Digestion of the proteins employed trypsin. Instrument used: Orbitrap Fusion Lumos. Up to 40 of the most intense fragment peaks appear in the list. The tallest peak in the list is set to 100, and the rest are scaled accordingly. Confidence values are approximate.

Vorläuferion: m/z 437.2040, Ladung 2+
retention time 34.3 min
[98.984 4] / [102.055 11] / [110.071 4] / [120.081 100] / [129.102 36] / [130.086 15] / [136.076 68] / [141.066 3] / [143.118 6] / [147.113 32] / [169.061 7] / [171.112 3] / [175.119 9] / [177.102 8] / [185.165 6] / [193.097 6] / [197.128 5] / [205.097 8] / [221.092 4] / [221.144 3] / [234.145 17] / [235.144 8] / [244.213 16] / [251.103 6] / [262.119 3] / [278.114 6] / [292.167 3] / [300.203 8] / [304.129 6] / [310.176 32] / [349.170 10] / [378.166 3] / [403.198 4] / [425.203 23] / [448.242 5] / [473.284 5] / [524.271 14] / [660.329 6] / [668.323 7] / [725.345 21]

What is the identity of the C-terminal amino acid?
Residue: lysine (K).

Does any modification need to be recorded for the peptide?
No, there is none to report.

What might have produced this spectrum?
  EGYVDYK	very strong, 99%

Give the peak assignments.
136.076: imm. Y, 129.102: y1-H2O, 310.176: y2, 147.113: y1, 425.203: y3, 130.086: y1-NH3, 524.271: y4, 102.055: a1, 169.061: b2-H2O, 292.167: y2-H2O, 378.166: YVD internal